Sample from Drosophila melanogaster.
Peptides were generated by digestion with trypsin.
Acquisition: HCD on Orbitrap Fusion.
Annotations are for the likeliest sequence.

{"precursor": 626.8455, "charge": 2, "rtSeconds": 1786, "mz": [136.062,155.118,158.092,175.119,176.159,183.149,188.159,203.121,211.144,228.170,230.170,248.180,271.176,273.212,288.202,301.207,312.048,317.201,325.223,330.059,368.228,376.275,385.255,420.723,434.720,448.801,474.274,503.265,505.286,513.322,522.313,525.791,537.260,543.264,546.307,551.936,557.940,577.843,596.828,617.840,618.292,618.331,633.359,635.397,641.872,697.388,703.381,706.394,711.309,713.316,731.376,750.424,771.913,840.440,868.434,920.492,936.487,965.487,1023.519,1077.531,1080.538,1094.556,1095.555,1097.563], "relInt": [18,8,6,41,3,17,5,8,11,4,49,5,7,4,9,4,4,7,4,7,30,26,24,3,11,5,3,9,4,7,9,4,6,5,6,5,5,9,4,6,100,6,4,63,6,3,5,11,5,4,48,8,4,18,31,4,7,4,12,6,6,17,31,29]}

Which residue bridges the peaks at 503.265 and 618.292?
A gap of 115.027 fits aspartate (D), residue mass 115.027.

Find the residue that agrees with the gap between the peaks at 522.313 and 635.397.
The observed gap, 113.084, agrees with the residue mass of leucine or isoleucine (L/I), 113.084.

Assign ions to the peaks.
y1-NH3: 158.092
y1: 175.119
internal PI-CO: 183.149
internal PI: 211.144
intact tag: 230.170
y2-NH3: 271.176
y2: 288.202
b1: 317.201
y3-NH3: 368.228
y3: 385.255
b6++: 434.720
b3: 503.265
y4-NH3: 505.286
y4: 522.313
precursor-H2O++: 617.840
b4: 618.292
precursor-NH3++: 618.331
y5: 635.397
a5: 703.381
b5: 731.376
y6: 750.424
a6: 840.440
b6: 868.434
y8: 936.487
b7: 965.487

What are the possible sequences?
  (tmt)-SGEDLHPIR (secure, 99%)

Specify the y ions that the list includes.
y1, y2, y3, y4, y5, y6 and y8.